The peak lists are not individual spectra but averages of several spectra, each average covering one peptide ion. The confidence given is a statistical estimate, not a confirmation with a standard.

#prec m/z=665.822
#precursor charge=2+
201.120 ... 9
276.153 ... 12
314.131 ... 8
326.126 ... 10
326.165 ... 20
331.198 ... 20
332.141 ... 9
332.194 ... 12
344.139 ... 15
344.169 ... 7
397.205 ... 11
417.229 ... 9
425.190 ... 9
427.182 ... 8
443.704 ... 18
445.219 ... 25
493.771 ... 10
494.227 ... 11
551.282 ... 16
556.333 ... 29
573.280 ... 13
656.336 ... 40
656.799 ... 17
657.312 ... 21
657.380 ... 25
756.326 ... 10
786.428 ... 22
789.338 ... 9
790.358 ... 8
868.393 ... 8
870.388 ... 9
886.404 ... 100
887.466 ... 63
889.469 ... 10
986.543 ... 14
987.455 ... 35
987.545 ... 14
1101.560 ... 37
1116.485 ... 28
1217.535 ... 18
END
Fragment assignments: 886.404 = y8; 987.455 = y9; 1116.485 = y10; 445.219 = b4; 657.312 = precursor-NH3^2; 326.165 = b3-H2O; 443.704 = y8^2; 1217.535 = y11; 656.799 = precursor-H2O^2; 573.280 = y5; 276.153 = y2; 494.227 = y9^2; 789.338 = y7; 417.229 = a4; 332.141 = int. TET; 314.131 = int. PTD; 868.393 = y8-H2O; 344.169 = b3
Leading candidate: ITETPTDEPAEK 0.99
Monoisotopic mass: 1329.6300 Da | Backbone bonds with an ion: 7 of 11 | Order not fixed by the main ion series: T6-D7, E8-A10, E11-K12

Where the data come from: Source organism: Zea mays. Method used for fragmentation: CID.